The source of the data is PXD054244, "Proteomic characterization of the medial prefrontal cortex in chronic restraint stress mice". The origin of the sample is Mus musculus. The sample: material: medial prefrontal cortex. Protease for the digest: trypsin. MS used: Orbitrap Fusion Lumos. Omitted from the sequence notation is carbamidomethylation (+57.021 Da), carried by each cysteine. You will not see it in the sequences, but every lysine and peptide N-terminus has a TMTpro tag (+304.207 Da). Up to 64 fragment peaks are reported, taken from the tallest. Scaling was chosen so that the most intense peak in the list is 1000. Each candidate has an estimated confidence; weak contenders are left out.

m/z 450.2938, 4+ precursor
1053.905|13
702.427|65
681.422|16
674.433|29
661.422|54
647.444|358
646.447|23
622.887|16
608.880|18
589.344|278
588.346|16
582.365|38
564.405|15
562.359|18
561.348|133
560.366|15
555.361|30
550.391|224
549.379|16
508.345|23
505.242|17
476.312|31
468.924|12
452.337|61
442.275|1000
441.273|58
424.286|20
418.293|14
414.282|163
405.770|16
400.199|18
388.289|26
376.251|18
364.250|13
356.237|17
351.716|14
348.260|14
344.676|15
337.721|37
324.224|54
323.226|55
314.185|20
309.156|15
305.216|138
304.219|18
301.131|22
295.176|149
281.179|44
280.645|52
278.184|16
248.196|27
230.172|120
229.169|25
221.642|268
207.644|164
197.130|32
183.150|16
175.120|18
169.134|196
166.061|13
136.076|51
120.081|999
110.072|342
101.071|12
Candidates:
1. HIKVNRPIGR (prob. 85%)
2. anything else (prob. 15%)
Modifications: only the fixed ones | Chemical formula: C68[13C]14H142N22[15N]4O18 | Mass error: +6.4 ppm | Bond coverage: 3 of 9 | Protein match: Histone-lysine N-methyltransferase, H3 lysine-36 specific (Nsd1, O88491) | Position in protein: 1770-1779 | Protein's organism: Mus musculus | Observed mass: 1797.146 Da | Order taken from the database: K3-G9
Peak annotations: 110.072 immonium H, 175.120 y1, 221.642 b1++, 278.184 b2++, 305.216 tag ion, 414.282 a1, 442.275 b1, 555.361 b2